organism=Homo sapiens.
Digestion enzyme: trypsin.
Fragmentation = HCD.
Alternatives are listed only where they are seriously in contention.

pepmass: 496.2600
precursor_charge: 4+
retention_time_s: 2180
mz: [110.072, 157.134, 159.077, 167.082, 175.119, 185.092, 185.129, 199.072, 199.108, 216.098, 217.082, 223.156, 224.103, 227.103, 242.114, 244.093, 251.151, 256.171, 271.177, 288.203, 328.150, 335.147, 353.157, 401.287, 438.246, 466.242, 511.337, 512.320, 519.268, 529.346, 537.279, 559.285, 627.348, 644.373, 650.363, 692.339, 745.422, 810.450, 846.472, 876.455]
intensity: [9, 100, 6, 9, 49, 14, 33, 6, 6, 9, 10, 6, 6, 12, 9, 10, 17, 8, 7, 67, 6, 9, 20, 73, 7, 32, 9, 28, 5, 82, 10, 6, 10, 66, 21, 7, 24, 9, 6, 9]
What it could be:
1. ALSQHLPETGTTTDQLLR via the M+1 peak: 90%
From protein: KN motif and ankyrin repeat domain-containing protein 4 (KANK4, Q5T7N3)
Position in protein: 757-774
Species: Homo sapiens
Order not fixed by the main ion series: A1-L2, S3-H5, P7-E8, T9-T11
Fragment ions:
* 110.072 = immonium H
* 157.134 = a2
* 159.077 = TG internal
* 175.119 = y1
* 185.129 = b2
* 199.072 = TD-H2O internal
* 199.108 = PE-CO internal
* 216.098 = SQ internal
* 217.082 = TD internal
* 223.156 = HL-CO internal
* 227.103 = PE internal
* 244.093 = DQ internal
* 251.151 = HL internal
* 271.177 = y2-NH3
* 288.203 = y2
* 328.150 = PET internal
* 335.147 = SQH-H2O internal
* 353.157 = SQH internal
* 401.287 = y3
* 466.242 = LSQH internal
* 511.337 = y4-H2O
* 512.320 = y4-NH3
* 519.268 = b5-H2O
* 529.346 = y4
* 537.279 = b5
* 559.285 = b11-H2O 2+
* 627.348 = y5-NH3
* 644.373 = y5
* 650.363 = b6
* 745.422 = y6
* 846.472 = y7
* 876.455 = b8